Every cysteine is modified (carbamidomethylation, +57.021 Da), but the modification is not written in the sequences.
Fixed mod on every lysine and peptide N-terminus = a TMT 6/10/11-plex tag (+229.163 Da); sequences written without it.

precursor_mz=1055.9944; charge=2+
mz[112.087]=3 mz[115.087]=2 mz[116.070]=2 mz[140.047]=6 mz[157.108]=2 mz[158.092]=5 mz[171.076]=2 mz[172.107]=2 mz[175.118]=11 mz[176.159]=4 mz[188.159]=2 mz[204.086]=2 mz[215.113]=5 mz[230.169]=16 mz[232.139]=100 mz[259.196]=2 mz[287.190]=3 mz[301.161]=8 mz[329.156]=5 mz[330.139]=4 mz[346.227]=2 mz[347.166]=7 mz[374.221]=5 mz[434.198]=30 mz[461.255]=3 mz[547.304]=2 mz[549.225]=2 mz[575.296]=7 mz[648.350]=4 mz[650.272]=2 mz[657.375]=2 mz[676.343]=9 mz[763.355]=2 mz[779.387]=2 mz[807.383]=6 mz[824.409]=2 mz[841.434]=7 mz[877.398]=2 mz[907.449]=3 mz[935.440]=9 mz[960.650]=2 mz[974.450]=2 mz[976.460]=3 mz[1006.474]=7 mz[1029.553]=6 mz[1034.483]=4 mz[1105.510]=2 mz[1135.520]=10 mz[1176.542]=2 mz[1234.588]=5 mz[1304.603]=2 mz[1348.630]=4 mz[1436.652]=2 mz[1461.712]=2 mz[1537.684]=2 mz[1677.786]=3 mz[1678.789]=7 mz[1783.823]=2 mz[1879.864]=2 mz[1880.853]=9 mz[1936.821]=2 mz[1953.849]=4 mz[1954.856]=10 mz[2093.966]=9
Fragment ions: y1 +R at 175.118; y2 +G at 232.139; y3 +N[Deamidated] at 347.166; y4 +S at 434.198; y5 +D at 549.225; y6 +T at 650.272; y7 +L at 763.355; y8 +N at 877.398; y9 +V at 976.460; y10 +E at 1105.510; y11 +A at 1176.542; y12 +Q at 1304.603; b1 +G at 287.190; b2 +S at 374.221; b3 +S at 461.255; b4 +N at 575.296; b5 +T at 676.343; b6 +M at 807.383; b7 +Q at 935.440; b8 +A at 1006.474; b9 +E at 1135.520; b10 +V at 1234.588; b11 +N at 1348.630; b12 +L at 1461.712; b14 +TD at 1677.786; y1-H2O at 157.108; y1-NH3 at 158.092; y2-NH3 at 215.113; y3-H2O at 329.156; y3-NH3 at 330.139; a1 at 259.196; a2 at 346.227; a4 at 547.304; a5 at 648.350; a6 at 779.387; a7 at 907.449; immonium R-NH3 at 112.087; intact tag at 230.169
Best candidate: GSSNTMQAEVNLTDSN[Deamidated]GR
Assignment confidence: 0.99
Monoisotopic mass: 2109.9800 Da
Precursor error: -2.7 ppm
Explained intensity: 73%
Bonds covered: 17 of 17
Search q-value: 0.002
Protein: C2 domain-containing protein (NEMVEDRAFT_v1g212291, A7SHB9)
Location: 98-115
Species: Nematostella vectensis

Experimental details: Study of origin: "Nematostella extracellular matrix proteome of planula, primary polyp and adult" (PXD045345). The biological source of the sample is Nematostella vectensis. Digest: trypsin. Which instrument? Q Exactive.